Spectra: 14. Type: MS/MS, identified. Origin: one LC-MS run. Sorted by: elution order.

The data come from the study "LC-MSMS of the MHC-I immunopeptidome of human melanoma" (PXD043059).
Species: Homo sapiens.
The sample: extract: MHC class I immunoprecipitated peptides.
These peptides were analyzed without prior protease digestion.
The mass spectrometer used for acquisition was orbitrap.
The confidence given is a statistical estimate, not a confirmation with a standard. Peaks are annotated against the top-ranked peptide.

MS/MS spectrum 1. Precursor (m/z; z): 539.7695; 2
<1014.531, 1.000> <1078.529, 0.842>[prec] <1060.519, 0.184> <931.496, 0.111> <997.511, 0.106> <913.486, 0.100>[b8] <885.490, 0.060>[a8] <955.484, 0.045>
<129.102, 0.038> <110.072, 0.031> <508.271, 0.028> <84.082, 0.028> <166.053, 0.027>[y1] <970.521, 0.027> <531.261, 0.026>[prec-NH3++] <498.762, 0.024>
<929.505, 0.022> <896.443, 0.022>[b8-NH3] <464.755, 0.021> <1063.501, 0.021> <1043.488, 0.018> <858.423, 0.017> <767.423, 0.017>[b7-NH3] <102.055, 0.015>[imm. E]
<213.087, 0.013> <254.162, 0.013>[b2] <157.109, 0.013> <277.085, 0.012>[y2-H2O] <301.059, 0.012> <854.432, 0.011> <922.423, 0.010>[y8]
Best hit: RPRVSSTEM[+15.9949] - 0.90
Calculated monoisotopic mass: 1077.5237 Da
Mass error: +0.7 ppm
Bonds covered: 3 of 8
Taxon: Homo sapiens
Order not shown by the fragments: R3-E8

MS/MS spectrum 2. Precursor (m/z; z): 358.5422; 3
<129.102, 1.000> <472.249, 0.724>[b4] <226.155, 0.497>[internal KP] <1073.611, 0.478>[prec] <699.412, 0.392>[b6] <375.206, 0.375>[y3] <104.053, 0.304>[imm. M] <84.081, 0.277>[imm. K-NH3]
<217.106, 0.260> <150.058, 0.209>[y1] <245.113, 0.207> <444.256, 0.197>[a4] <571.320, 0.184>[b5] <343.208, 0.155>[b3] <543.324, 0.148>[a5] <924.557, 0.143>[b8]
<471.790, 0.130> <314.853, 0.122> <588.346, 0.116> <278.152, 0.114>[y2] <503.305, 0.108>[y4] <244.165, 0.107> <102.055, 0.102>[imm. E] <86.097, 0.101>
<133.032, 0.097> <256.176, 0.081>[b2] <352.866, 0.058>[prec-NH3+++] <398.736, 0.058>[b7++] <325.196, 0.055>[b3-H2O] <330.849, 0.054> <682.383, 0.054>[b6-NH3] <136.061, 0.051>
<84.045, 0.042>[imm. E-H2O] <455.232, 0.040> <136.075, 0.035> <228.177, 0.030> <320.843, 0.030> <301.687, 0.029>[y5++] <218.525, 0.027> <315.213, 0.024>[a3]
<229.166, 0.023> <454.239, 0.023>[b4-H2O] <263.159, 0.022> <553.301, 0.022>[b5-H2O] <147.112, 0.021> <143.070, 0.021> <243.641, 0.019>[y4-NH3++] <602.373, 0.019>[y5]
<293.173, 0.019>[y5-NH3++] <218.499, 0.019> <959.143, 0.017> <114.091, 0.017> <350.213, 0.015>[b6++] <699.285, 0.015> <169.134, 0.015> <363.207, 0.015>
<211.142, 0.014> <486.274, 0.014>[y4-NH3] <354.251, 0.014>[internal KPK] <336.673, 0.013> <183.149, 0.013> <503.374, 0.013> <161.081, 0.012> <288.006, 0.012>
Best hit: RVSEVKPKM - 0.99
Calculated monoisotopic mass: 1072.6063 Da
Mass error: -1.4 ppm
Bonds covered: 7 of 8
Taxon: Homo sapiens
Order not shown by the fragments: R1-V2

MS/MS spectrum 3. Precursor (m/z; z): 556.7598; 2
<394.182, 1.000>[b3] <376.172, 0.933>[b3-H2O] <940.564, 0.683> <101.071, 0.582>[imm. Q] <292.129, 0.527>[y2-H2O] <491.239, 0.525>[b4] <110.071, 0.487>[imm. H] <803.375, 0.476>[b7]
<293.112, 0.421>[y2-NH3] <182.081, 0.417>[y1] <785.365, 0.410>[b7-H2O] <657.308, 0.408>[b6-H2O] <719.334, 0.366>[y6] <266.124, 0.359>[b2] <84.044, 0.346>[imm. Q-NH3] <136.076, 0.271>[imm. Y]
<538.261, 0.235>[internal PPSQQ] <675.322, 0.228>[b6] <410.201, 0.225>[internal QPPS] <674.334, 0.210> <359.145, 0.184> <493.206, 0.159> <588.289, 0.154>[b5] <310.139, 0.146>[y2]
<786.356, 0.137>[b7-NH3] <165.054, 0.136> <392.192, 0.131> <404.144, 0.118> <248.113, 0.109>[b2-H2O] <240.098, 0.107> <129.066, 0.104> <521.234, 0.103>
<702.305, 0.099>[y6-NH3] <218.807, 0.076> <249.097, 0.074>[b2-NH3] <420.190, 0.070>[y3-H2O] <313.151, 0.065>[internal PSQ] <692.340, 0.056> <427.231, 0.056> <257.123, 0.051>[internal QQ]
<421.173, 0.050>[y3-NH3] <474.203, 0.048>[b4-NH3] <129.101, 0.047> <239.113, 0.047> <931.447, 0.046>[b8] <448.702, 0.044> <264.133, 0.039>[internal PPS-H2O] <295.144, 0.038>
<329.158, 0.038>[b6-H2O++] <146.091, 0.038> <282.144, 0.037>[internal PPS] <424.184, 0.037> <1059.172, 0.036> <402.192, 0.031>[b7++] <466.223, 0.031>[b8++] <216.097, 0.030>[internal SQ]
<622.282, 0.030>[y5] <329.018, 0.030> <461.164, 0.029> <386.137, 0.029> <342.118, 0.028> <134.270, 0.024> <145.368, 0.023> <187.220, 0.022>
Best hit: HQQPPSQQY - 0.99
Calculated monoisotopic mass: 1111.5047 Da
Mass error: +0.3 ppm
Bonds covered: 7 of 8
Taxon: Homo sapiens
Order not shown by the fragments: H1-Q2

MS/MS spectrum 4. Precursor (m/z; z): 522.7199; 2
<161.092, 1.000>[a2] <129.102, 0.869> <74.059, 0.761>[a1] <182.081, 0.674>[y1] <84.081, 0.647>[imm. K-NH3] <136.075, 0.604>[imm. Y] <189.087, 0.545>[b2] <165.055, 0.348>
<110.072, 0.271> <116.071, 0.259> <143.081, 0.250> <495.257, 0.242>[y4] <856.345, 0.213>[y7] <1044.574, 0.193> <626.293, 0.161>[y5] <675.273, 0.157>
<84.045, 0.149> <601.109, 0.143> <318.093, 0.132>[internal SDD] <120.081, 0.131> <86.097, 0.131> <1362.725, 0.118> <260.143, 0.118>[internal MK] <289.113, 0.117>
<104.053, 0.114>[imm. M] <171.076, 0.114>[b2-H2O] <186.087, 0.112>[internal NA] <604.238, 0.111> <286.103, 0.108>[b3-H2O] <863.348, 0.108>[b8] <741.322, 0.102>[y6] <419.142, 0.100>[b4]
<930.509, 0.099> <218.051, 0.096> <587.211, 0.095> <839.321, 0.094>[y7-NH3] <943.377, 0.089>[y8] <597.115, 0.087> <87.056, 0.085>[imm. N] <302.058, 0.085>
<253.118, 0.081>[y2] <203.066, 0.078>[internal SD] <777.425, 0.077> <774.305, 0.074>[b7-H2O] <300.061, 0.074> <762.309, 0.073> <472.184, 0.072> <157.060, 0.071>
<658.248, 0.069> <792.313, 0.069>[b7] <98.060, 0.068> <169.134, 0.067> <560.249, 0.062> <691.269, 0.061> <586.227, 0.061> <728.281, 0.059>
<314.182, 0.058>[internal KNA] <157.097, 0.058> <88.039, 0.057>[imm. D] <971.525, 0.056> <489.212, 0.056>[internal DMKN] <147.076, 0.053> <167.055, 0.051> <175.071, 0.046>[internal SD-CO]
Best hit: TSDDMKNAY - 0.99
Calculated monoisotopic mass: 1043.4230 Da
Mass error: +2.2 ppm
Bonds covered: 7 of 8
Taxon: Homo sapiens
Order not shown by the fragments: K6-N7

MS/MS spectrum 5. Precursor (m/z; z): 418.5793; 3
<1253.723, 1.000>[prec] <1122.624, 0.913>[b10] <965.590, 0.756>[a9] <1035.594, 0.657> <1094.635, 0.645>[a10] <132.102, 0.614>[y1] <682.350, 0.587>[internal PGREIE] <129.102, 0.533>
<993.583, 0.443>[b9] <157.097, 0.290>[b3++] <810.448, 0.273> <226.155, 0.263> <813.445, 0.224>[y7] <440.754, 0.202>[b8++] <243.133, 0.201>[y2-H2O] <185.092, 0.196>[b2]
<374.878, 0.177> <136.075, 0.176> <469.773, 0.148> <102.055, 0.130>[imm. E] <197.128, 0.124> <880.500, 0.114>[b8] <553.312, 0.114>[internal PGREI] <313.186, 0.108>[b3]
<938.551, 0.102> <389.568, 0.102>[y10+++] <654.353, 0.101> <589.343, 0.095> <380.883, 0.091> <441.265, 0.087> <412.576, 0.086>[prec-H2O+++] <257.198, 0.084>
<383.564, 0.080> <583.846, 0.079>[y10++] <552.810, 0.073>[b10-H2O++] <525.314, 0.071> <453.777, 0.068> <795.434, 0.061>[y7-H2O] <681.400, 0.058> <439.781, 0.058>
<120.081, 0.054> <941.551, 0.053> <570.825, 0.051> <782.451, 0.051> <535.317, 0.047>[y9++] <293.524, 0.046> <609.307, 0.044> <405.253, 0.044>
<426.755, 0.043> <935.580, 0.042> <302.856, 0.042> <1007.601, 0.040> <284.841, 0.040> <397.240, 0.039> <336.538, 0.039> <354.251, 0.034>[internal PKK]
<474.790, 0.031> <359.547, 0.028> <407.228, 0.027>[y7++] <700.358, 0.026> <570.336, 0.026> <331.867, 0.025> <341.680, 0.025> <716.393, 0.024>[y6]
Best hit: SPKKPGREIEL - 0.99
Calculated monoisotopic mass: 1252.7139 Da
Mass error: +1.7 ppm
Bonds covered: 8 of 10
Taxon: Homo sapiens
Order not shown by the fragments: G6-E8

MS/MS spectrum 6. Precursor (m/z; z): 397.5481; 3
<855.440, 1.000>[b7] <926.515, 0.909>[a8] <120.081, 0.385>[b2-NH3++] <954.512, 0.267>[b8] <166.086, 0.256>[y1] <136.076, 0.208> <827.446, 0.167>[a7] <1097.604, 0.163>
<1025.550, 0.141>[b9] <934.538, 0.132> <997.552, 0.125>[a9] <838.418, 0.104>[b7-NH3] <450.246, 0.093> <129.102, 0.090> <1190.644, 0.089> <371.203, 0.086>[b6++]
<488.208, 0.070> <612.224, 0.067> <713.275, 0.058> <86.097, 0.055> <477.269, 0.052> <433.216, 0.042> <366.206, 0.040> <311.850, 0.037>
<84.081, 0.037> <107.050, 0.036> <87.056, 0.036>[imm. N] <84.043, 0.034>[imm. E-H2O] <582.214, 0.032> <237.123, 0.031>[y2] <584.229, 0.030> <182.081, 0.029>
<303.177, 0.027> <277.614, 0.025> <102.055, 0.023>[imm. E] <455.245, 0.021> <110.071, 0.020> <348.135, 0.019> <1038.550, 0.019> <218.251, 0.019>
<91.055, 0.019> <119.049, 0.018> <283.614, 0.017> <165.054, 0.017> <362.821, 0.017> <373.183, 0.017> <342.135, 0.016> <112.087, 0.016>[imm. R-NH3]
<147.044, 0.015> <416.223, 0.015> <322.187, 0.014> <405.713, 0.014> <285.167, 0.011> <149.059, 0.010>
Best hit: RVREAENVAF - 0.90
Calculated monoisotopic mass: 1189.6204 Da
Mass error: +1.8 ppm
Bonds covered: 4 of 9
Taxon: Homo sapiens
Order not shown by the fragments: R1-E6

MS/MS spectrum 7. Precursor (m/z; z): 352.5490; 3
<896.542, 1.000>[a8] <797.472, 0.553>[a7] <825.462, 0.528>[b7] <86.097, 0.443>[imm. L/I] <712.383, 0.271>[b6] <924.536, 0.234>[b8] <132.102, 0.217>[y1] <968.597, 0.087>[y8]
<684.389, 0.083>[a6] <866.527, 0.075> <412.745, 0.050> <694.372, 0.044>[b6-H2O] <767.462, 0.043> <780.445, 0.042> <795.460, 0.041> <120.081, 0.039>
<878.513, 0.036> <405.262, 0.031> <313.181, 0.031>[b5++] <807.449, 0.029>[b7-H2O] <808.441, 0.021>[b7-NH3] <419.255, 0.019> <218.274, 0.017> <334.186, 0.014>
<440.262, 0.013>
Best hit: SPQRRSLVL - 0.99
Calculated monoisotopic mass: 1054.6247 Da
Mass error: +0.4 ppm
Bonds covered: 5 of 8
Taxon: Homo sapiens
Order not shown by the fragments: P2-R5

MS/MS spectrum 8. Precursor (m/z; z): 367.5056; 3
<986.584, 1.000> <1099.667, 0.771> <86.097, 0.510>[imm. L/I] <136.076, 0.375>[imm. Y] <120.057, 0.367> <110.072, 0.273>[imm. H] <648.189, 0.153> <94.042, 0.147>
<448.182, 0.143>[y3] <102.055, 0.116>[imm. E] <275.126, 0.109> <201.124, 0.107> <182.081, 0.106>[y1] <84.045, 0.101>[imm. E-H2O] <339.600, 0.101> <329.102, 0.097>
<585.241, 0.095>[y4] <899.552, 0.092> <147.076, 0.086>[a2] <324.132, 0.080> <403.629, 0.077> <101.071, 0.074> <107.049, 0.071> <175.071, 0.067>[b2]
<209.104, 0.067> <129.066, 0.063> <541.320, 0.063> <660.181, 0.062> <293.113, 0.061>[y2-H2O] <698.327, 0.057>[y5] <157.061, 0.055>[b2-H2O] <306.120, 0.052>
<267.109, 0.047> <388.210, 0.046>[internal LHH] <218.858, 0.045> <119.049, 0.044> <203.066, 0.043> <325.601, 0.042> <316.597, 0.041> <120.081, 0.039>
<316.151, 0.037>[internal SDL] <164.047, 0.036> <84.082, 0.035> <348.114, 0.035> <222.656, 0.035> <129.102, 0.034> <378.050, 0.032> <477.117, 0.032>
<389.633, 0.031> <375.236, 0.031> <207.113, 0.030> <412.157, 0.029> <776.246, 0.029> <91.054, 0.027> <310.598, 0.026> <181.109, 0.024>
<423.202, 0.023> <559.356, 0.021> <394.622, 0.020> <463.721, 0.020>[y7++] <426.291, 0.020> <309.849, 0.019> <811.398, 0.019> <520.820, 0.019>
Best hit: SSDLLHHEY - 0.99
Calculated monoisotopic mass: 1099.4934 Da
Mass error: +1.4 ppm
Bonds covered: 5 of 8
Taxon: Homo sapiens
Order not shown by the fragments: D3-L4, H7-E8

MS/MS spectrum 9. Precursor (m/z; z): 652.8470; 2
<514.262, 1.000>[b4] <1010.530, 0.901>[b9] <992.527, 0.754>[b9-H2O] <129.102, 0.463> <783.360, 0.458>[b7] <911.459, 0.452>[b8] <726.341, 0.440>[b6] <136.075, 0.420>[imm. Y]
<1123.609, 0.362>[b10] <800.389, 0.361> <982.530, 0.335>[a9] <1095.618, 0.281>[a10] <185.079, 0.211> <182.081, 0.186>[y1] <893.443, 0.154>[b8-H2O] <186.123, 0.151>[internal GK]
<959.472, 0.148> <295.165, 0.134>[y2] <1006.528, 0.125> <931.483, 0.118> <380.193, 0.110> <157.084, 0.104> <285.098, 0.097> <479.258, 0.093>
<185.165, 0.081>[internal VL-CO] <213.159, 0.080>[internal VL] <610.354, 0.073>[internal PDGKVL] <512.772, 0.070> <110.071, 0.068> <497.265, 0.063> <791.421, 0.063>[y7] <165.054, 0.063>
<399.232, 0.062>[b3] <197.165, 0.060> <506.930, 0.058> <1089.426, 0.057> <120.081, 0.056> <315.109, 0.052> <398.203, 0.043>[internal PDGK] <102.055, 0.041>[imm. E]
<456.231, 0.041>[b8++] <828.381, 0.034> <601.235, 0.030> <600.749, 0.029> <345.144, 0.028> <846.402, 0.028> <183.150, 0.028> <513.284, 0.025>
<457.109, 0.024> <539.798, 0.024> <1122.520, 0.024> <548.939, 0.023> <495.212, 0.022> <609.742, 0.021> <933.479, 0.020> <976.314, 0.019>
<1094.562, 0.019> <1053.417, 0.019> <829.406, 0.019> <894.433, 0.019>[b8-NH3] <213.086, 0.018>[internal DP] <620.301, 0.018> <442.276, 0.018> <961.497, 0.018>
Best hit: RLEDPDGKVLY - 0.99
Calculated monoisotopic mass: 1303.6772 Da
Mass error: +1.7 ppm
Bonds covered: 7 of 10
Taxon: Homo sapiens
Order not shown by the fragments: R1-E3, P5-D6

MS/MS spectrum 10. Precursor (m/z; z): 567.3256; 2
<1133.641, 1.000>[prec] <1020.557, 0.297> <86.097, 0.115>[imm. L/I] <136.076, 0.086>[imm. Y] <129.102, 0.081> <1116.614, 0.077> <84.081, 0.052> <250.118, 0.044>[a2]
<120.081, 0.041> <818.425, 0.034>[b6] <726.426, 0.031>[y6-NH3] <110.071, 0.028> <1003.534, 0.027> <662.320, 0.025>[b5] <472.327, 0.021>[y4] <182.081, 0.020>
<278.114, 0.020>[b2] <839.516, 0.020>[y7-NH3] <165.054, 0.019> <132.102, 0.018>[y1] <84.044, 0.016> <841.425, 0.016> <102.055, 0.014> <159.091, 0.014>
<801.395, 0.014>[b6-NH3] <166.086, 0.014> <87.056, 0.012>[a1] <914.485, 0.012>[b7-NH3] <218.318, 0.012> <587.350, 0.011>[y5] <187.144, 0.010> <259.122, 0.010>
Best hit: NYIRDRLAL - 0.99
Calculated monoisotopic mass: 1132.6353 Da
Mass error: +1.2 ppm
Bonds covered: 5 of 8
Taxon: Homo sapiens
Order not shown by the fragments: N1-Y2, I3-R4, L7-A8

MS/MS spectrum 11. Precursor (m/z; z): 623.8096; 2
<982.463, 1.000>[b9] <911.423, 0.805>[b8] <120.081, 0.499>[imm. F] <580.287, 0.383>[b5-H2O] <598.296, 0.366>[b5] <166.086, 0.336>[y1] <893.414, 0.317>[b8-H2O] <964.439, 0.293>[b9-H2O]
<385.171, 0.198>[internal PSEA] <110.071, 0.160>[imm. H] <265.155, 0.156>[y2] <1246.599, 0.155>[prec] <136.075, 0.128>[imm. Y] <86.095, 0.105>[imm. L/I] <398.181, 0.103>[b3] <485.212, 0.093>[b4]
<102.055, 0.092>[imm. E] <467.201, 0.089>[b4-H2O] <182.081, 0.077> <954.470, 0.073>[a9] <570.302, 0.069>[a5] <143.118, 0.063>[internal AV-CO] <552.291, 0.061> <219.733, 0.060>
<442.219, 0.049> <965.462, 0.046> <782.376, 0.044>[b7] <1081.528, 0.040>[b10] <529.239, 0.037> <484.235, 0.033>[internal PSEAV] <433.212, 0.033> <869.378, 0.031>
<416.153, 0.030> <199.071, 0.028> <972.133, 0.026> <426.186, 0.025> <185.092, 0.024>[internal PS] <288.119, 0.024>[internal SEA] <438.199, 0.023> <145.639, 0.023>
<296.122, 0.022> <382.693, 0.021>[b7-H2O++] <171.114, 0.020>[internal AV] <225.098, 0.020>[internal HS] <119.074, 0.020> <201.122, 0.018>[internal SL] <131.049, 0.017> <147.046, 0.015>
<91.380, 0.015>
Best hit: PYHSLPSEAVF - 0.99
Calculated monoisotopic mass: 1245.6030 Da
Mass error: +1.3 ppm
Bonds covered: 7 of 10
Taxon: Homo sapiens
Order not shown by the fragments: P1-H3, P6-S7

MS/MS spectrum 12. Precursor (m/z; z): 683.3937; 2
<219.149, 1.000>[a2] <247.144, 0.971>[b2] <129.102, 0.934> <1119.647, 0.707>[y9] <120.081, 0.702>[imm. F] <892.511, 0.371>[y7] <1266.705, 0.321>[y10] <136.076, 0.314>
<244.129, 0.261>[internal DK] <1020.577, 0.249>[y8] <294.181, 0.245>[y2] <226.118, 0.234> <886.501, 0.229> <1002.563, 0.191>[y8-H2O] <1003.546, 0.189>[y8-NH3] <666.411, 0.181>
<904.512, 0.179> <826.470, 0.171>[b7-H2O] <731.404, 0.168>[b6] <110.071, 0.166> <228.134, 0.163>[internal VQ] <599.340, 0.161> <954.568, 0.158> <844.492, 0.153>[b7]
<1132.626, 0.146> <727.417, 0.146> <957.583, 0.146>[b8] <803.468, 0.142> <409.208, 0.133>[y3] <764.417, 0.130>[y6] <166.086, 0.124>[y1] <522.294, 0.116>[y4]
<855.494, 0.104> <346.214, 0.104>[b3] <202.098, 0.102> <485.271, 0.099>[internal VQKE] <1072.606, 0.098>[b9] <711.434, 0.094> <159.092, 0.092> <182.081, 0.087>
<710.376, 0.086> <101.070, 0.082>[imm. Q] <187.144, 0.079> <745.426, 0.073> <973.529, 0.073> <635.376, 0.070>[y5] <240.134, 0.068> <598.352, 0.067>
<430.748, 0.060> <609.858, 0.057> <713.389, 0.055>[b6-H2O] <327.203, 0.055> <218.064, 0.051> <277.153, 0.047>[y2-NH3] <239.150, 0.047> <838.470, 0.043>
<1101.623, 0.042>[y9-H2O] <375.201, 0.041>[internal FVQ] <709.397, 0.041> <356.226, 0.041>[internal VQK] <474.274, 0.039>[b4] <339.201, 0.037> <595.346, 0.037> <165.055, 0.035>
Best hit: VFVQKEILDKF - 0.99
Calculated monoisotopic mass: 1364.7704 Da
Mass error: +1.8 ppm
Bonds covered: 10 of 10
Taxon: Homo sapiens
Order not shown by the fragments: none

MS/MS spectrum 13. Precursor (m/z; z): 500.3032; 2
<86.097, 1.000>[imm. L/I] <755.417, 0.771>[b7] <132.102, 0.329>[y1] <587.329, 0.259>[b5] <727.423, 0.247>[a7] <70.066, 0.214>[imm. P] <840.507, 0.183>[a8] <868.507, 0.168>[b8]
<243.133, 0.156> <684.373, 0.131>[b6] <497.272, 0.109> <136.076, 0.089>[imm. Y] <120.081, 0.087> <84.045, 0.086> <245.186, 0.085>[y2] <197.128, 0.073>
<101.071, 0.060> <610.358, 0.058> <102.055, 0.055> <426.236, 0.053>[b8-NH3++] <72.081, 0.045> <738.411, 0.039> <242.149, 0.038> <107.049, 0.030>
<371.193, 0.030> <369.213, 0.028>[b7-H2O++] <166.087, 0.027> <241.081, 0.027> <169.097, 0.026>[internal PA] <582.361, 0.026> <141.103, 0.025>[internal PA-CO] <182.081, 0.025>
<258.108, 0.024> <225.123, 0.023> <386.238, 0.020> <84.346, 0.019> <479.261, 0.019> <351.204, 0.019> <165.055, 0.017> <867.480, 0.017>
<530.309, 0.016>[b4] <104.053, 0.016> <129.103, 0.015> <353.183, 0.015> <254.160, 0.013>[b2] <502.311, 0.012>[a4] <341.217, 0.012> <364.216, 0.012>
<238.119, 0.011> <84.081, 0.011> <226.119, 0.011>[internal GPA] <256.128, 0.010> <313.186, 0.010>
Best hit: RPYLGPALL - 0.99
Calculated monoisotopic mass: 998.5913 Da
Mass error: +0.5 ppm
Bonds covered: 6 of 8
Taxon: Homo sapiens
Order not shown by the fragments: R1-P2, Y3-L4

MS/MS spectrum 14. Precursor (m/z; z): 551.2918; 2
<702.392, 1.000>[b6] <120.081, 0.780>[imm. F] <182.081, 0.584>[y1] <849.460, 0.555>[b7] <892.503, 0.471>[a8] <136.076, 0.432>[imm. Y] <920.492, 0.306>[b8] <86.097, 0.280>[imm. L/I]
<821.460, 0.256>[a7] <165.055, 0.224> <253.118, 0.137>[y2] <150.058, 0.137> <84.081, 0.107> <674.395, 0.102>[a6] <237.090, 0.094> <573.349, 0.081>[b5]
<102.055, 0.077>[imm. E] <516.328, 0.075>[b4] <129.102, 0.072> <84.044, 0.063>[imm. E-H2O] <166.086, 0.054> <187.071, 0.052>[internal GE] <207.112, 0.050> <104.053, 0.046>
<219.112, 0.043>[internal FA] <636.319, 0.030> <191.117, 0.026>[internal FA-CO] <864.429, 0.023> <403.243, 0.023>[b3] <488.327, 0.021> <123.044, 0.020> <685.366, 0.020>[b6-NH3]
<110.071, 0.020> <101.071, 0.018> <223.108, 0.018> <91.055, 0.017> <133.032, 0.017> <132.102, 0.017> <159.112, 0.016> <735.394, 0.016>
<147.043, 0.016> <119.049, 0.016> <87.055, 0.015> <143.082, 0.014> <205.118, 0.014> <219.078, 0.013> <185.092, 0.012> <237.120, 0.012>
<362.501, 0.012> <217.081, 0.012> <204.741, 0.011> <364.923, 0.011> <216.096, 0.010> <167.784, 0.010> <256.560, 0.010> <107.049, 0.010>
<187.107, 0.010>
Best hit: RVFIGEFAY - 0.99
Calculated monoisotopic mass: 1100.5655 Da
Mass error: +3.2 ppm
Bonds covered: 6 of 8
Taxon: Homo sapiens
Order not shown by the fragments: R1-F3